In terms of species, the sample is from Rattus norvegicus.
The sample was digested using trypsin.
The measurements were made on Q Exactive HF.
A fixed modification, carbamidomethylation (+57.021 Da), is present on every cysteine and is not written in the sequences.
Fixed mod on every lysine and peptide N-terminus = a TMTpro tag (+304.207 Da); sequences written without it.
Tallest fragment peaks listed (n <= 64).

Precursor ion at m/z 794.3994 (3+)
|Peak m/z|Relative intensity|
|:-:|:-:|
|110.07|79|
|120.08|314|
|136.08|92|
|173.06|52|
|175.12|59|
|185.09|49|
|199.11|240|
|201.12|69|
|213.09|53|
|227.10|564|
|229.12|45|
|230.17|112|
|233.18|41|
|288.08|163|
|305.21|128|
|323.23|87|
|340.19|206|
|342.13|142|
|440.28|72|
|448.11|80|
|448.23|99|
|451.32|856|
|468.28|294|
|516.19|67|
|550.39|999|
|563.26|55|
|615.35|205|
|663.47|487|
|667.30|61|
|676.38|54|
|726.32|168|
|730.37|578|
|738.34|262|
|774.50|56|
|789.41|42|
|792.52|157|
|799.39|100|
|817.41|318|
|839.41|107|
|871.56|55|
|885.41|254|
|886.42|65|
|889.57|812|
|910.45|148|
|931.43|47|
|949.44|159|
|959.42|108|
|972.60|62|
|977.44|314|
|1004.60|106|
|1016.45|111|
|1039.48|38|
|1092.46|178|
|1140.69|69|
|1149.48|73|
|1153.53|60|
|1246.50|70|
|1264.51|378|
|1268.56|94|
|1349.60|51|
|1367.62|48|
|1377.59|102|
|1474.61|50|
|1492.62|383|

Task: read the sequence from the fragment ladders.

The precursor's neutral mass is 2380.176 Da, given m/z 794.3994 and charge 3+.

y ladder as read from the C-terminus, with water plus a proton (19.018) as the base:
y1 451.32: +432.30 = K(+304.21)
y2 550.39: +99.07 = V
y3 663.47: +113.08 = L/I
y4 792.52: +129.05 = E
y5 889.57: +97.05 = P
y6 1004.60: +115.03 = D
Delta (MH+ - last y): 1376.58 = a gap that this step does not resolve

We read the b series from the N-terminus, starting from a proton (1.007):
b1 468.28: +467.27 = Y with the terminal +304.21
b2 615.35: +147.07 = F
b3 730.37: +115.02 = D
b4 817.41: +87.04 = S
b5 977.44: +160.03 = C(+57.02)
b6 1092.46: +115.02 = possibly D
b7 1149.48: +57.02 = G
b8 1264.51: +115.03 = D
b9 1377.59: +113.08 = L/I
b10 1492.62: +115.03 = D

Combined: YFDSC<gap 115.02>GDLDPELVK. These steps give only the mass of each gap. Each L may be isoleucine.

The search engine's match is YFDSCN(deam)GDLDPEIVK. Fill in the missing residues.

115.02: N(deam), 115.027 by calculation
Total: 2380.175 Da calculated, 2380.176 Da from the precursor.

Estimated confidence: very high
Fragment annotation: 120.08 (immonium F), 136.08 (immonium Y), 173.06 (internal N(deam)G), 185.09 (internal DP-CO), 199.11 (internal PE-CO), 201.12 (internal DL-CO), 213.09 (internal DP), 227.10 (internal PE), 229.12 (internal DL), 288.08 (internal N(deam)GD), 305.21 (intact tag), 340.19 (internal PEI), 342.13 (internal DPE), 440.28 (a1), 448.11 (internal CN(deam)GD), 451.32 (y1), 468.28 (b1), 550.39 (y2), 615.35 (b2), 663.47 (y3), 730.37 (b3), 774.50 (y4-H2O), 789.41 (a4), 792.52 (y4), 799.39 (b4-H2O), 817.41 (b4), 871.56 (y5-H2O), 889.57 (y5), 949.44 (a5), 959.42 (b5-H2O), 977.44 (b5), 1004.60 (y6), 1092.46 (b6), 1149.48 (b7), 1246.50 (b8-H2O), 1264.51 (b8), 1349.60 (a9), 1377.59 (b9), 1474.61 (b10-H2O), 1492.62 (b10)